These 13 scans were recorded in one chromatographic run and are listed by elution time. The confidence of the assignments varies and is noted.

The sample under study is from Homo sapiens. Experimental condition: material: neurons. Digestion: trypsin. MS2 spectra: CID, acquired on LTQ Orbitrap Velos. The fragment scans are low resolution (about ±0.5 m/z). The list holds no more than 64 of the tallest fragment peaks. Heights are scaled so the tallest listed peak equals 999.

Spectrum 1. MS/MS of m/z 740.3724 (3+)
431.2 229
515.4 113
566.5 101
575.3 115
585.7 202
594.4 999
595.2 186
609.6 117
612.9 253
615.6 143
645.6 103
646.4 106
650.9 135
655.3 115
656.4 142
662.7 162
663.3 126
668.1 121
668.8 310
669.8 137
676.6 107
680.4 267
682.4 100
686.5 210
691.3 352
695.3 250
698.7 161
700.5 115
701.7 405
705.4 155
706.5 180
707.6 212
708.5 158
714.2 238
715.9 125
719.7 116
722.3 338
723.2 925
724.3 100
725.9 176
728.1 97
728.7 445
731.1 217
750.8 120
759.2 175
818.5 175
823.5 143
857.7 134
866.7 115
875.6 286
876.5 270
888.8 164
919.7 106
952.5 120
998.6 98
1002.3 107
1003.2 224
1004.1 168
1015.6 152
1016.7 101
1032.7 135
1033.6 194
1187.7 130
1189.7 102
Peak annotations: y5 = 645.6 | y7 +ET = 875.6 | y10 +PSK = 1187.7 | y10++ = 594.4 | y11++ +L = 650.9 | y12++ +T = 701.7 | y13++ +N[Deamidated] = 759.2 | y17+++ = 668.8 | b5 = 575.3 | b7 +KN[Deamidated] = 818.5 | b13-H2O++ = 728.7
Top hit: TNTEEKN[Deamidated]TLPSKETIQQEK, 95%
Share of listed intensity explained: 26%

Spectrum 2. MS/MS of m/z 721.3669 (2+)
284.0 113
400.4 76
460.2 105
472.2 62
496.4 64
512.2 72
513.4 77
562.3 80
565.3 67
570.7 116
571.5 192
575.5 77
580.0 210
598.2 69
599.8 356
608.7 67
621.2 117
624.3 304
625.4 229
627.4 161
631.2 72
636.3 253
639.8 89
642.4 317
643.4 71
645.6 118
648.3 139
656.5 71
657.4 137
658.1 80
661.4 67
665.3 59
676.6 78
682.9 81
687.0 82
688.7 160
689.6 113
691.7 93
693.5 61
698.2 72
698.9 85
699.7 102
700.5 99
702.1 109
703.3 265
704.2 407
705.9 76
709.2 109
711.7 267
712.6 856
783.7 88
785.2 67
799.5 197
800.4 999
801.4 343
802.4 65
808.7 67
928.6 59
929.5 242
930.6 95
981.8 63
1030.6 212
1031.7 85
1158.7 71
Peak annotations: y4 = 460.2 | y5 +N[Deamidated] = 575.5 | y6 +Q = 703.3 | y7 +P = 800.4 | y8 +E = 929.5 | y9 +T = 1030.6 | y10 +Q = 1158.7 | y10++ = 580.0 | y11++ +L = 636.3 | b3 +GLL = 284.0 | b5 +QT = 513.4 | b6 +E = 642.4 | b5-NH3 = 496.4 | b6-H2O = 624.3 | parent-H2O++ = 712.6 | b6 isotope = 643.4 | y7 isotope = 801.4 | y8 isotope = 930.6 | y9 isotope = 1031.7
Top hit: GLLQTEPQN[Deamidated]NQAK, 55% or GLLQTEPQNN[Deamidated]QAK, 25% or GLLQTEPQNNQ[Deamidated]AK, 10% or GLLQTEPQ[Deamidated]NNQAK, 5%
Too few site-determining ions to place the modification firmly.

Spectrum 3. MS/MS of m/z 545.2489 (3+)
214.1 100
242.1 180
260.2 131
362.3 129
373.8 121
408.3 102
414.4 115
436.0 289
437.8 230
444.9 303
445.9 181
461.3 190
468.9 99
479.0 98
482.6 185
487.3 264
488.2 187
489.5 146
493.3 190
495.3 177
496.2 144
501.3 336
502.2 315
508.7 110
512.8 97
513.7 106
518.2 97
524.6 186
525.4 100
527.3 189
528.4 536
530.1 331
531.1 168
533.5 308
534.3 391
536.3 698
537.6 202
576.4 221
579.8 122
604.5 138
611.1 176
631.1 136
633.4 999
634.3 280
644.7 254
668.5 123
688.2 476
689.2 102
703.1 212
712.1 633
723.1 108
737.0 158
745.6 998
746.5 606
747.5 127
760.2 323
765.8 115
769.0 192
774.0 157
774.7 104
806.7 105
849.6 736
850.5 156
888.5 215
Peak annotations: no assignments
Top hit: none found

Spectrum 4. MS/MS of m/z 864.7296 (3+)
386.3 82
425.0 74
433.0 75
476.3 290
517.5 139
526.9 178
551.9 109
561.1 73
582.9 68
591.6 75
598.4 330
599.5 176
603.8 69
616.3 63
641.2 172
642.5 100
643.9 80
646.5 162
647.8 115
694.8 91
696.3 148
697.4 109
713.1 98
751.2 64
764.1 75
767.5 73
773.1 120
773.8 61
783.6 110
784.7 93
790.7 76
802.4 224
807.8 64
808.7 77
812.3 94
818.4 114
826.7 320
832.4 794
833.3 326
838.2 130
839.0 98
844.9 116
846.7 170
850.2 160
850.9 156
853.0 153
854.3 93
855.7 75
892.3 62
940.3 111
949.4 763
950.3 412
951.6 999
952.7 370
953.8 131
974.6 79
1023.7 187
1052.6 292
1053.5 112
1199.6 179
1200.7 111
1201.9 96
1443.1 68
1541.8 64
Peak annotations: y4 = 517.5 | y5 +E = 646.5 | y6 +H = 783.6 | y7 +A = 854.3 | y8 +P = 951.6 | y8++ = 476.3 | y9 +T = 1052.6 | y9++ = 526.9 | y10 +F = 1199.6 | y14++ = 808.7 | y17++ +PPS = 949.4 | y21+++ = 802.4 | b6 = 696.3 | b12++ = 641.2 | b6-H3PO4 = 598.4 | parent-H3PO4+++ = 832.4 | y8 isotope = 952.7 | y9 isotope = 1053.5 | y10 isotope = 1200.7
Top hit: TSS[Phospho]PRSPPSSSEIFTPAHEENVR, 25% or TSSPRS[Phospho]PPSSSEIFTPAHEENVR, 20% or TSSPRSPPS[Phospho]SSEIFTPAHEENVR, 15% or TSSPRSPPSSS[Phospho]EIFTPAHEENVR, 10%
Too few site-determining ions to place the modification firmly.

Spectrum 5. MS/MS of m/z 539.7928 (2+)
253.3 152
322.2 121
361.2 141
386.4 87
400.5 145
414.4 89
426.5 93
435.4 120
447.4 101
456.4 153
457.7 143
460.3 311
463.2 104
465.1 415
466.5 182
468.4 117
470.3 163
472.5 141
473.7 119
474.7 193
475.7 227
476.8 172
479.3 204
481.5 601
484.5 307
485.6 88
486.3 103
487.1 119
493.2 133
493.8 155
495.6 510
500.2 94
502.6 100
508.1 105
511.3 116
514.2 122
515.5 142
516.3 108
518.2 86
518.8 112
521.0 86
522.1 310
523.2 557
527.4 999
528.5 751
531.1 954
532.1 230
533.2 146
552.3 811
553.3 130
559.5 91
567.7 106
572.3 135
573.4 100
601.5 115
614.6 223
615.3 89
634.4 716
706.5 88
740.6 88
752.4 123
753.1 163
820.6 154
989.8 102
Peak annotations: y2 +YA = 253.3 | y4 +PD = 465.1 | y5 +S = 552.3 | b4 = 414.4 | b5 +I = 527.4 | a4 = 386.4 | b9++ or y9-H2O++ = 495.6 | parent-H2O++ = 531.1 | y5 isotope = 553.3
Top hit: AKLTISPDYA, 98%
Share of listed intensity explained: 30%

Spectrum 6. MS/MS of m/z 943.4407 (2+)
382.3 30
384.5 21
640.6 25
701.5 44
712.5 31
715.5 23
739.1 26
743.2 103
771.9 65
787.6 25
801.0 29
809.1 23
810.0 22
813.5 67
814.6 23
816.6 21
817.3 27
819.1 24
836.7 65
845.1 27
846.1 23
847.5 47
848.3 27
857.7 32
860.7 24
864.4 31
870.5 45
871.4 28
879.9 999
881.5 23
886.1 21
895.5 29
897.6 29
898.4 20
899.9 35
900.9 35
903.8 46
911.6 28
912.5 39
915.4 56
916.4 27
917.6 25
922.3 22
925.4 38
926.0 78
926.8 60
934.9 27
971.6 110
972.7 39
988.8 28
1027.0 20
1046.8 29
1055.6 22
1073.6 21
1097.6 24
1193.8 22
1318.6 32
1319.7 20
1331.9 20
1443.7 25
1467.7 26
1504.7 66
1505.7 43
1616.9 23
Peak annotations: y6 = 712.5 | y7 +T = 813.5 | y11 = 1318.6 | y13 +SV = 1504.7 | b5 = 382.3 | b11 = 1073.6 | b11-H2O = 1055.6 | b14-NH3 = 1467.7 | y7 isotope = 814.6 | y13 isotope = 1505.7
Top hit: GAPGVSVDM[Dioxidation]NITYM[Oxidation]SPAK, 40%

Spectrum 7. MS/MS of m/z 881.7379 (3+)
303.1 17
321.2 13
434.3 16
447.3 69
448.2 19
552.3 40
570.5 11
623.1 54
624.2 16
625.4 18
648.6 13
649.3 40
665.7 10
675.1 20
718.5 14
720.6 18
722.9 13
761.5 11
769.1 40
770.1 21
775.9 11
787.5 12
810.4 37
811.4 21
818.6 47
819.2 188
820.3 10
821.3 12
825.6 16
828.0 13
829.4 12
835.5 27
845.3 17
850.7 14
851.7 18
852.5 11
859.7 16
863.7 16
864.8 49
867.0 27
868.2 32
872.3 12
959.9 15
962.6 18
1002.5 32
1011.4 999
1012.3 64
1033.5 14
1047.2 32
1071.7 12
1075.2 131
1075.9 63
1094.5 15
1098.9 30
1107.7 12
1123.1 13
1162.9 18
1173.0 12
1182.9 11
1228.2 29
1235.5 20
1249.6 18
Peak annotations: y14++ = 769.1 | y19++ = 1011.4 | y21++ +GA = 1075.2 | b4 = 552.3 | b5 +A = 623.1 | b5 isotope = 624.2
Top hit: [Acetyl]-MM[Oxidation]C[Propionamide]GAPSATQPATAETQHIADQVR, 25% or [Acetyl]-M[Oxidation]MC[Propionamide]GAPSATQPATAETQHIADQVR, 10%
Too few site-determining ions to place the modification firmly.

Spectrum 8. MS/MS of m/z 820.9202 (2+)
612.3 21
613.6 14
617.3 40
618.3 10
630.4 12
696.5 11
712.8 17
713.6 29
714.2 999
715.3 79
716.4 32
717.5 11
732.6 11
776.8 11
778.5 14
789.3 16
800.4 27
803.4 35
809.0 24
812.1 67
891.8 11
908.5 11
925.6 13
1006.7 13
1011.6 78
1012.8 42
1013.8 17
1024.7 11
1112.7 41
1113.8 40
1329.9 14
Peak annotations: y5 = 617.3 | y6 +V = 716.4 | y9 +PVV = 1011.6 | y10 +T = 1112.7 | b9 = 925.6 | b10 +V = 1024.7 | b6-H2O = 612.3 | parent-H2O++ = 812.1 | y5 isotope = 618.3 | y6 isotope = 717.5 | y9 isotope = 1012.8
Top hit: VVNSETPVVVDFHAQ, 85%
Share of listed intensity explained: 21%

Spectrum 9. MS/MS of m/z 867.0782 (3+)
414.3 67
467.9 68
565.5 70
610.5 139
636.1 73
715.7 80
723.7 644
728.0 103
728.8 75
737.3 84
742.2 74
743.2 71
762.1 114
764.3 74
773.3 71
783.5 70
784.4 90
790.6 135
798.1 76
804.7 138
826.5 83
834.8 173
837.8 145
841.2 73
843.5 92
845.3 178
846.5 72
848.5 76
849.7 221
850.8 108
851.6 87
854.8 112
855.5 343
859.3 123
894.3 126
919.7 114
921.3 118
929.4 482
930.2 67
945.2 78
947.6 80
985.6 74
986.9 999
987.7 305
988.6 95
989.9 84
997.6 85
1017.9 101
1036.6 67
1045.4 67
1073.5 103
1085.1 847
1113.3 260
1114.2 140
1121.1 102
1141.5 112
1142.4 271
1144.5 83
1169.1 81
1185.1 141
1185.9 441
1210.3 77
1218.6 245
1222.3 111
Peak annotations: y7++ = 467.9 | y14++ = 894.3 | y15++ +A = 929.4 | y16++ +D = 986.9 | y17++ +V = 1036.6 | y18++ +P = 1085.1 | y18+++ = 723.7 | y20++ +GG = 1142.4 | y21++ +S = 1185.9 | b5-NH3 = 414.3 | b21-H2O++ = 1144.5
Top hit: QTSGGPVDASSEYQQ[Deamidated]ELERELFK, 50% or QTSGGPVDASSEYQ[Deamidated]QELERELFK, 40%
Too few site-determining ions to place the modification firmly.

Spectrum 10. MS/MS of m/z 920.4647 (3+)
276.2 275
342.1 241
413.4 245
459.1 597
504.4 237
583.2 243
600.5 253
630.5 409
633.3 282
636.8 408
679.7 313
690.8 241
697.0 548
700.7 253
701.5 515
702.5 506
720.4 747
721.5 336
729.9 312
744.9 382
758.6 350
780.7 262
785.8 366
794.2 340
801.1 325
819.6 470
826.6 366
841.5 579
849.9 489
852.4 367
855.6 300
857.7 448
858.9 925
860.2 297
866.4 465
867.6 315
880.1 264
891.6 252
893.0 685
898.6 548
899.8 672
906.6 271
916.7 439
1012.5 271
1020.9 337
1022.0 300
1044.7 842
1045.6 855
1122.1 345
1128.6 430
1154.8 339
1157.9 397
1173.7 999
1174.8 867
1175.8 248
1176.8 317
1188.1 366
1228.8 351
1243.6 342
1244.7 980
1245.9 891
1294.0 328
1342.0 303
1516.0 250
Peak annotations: y2 +TR = 276.2 | y4 +VE = 504.4 | y5 +E = 633.3 | y6 +S = 720.4 | y7 +V = 819.6 | y8 +P = 916.7 | y9 +Q = 1044.7 | y10 +E = 1173.7 | y11 +A = 1244.7 | y12++ +I = 679.7 | b5 = 600.5 | b13 = 1516.0 | b13++ = 758.6 | b14++ +A = 794.2 | b18++ = 1020.9 | b20++ +SE = 1128.6 | b7-H2O++ = 413.4 | y6 isotope = 721.5 | y11 isotope = 1245.9
Top hit: QKEVN[Deamidated]ENFAIDLIAEQPVSEVETR, 55% or Q[Deamidated]KEVNENFAIDLIAEQPVSEVETR, 20% or QKEVNEN[Deamidated]FAIDLIAEQPVSEVETR, 15%
Too few site-determining ions to place the modification firmly.

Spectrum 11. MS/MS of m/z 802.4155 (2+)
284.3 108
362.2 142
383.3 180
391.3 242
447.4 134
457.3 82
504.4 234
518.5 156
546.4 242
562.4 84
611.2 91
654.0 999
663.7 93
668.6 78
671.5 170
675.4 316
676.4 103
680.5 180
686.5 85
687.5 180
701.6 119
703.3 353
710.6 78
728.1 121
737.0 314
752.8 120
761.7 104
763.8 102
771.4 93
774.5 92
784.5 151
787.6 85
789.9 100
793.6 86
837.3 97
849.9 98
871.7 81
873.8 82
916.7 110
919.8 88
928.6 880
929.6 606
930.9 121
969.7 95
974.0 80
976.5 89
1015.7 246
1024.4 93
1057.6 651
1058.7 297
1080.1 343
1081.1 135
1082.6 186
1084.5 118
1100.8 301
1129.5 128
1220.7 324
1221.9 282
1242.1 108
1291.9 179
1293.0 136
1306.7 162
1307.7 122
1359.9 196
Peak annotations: y10 = 1100.8 | b3 +YVQ = 391.3 | b4 +L = 504.4 | b7 +PAD = 787.6 | b8 +E = 916.7 | b9 +V = 1015.7 | b12 +DTQ = 1359.9 | y6-NH3 = 671.5 | y10-H2O = 1082.6 | parent-H2O++ = 793.6
Top hit: YVQLPADEVDTQLL, 55%

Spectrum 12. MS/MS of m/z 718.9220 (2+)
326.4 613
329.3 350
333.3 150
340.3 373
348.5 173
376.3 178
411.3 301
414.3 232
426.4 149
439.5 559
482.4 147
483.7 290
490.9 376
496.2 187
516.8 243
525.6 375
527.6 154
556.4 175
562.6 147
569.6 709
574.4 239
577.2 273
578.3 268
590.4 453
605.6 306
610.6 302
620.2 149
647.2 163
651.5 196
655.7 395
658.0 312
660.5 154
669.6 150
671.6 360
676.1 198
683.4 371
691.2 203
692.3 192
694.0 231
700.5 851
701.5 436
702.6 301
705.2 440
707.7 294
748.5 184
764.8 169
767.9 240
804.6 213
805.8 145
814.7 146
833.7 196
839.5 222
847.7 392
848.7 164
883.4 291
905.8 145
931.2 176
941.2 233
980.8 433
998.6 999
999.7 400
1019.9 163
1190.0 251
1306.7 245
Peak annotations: no assignments
Top hit: no reliable match

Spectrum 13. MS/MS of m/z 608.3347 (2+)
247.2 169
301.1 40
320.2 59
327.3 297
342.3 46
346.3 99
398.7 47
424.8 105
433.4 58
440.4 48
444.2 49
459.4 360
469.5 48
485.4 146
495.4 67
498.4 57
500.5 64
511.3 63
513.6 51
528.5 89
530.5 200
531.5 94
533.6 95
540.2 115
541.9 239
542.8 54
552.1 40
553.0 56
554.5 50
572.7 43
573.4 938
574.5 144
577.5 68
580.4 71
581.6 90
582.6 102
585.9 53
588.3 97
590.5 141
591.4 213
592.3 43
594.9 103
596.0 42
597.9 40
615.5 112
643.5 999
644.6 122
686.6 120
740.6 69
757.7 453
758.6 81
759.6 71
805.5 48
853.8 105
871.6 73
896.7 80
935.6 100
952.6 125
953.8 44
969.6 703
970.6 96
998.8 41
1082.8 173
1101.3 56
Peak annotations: y2 +LD = 247.2 | y3 +V = 346.3 | y4 +L = 459.4 | y5 +N = 573.4 | y6 +L = 686.6 | y8 +PL = 896.7 | b3 +GFD = 320.2 | b5 +PL = 530.5 | b6 +L = 643.5 | b7 +N = 757.7 | b9 +LV = 969.6 | b10 +L = 1082.8 | b7-NH3 = 740.6 | b9-NH3 = 952.6 | a6 = 615.5 | b5 isotope = 531.5 | y5 isotope = 574.5 | b6 isotope = 644.6 | b7 isotope = 758.6 | b9-NH3 isotope = 953.8 | b9 isotope = 970.6
Top hit: GFDPLLNLVLD, 99%
Share of listed intensity explained: 60%